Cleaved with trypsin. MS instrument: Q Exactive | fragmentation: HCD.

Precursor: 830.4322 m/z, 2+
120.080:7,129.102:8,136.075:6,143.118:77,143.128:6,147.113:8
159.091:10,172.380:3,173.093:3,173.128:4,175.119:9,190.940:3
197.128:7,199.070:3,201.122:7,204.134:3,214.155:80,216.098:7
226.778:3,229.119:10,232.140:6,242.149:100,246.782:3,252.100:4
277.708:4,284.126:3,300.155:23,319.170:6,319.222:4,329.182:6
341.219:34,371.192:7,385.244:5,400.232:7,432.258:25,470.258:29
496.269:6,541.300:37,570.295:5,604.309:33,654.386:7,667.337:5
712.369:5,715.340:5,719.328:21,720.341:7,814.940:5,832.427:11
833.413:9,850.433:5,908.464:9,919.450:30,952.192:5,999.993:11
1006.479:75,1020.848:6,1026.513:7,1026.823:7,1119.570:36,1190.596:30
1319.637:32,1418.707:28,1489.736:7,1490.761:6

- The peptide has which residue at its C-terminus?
  R, that is, arginine.

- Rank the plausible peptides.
  [Carbamidomethyl]-LAVEALSSLDGDLSGR, 90%

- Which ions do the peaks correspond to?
  143.12: a1; 173.13: internal LS-CO; 175.12: y1; 201.12: internal LS; 214.16: a2; 229.12: internal VE; 232.14: y2; 242.15: b2; 300.16: internal AVE; 319.17: y3; 341.22: b3; 371.19: internal AVEA; 432.26: y4; 470.26: b4; 541.30: b5; 604.31: y6; 654.39: b6; 719.33: y7; 832.43: y8; 919.45: y9; 1006.48: y10; 1119.57: y11; 1190.60: y12; 1319.64: y13; 1418.71: y14; 1489.74: y15

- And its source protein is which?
  Creatine kinase B-type (Ckb, Q04447), residues 157 to 172.

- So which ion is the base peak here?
  At m/z 242.149: b2, corresponding to the first 2 residues (LA), charge 1+.

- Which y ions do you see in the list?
  y1, y2, y3, y4, y6, y7, y8, y9, y10, y11, y12, y13, y14 and y15.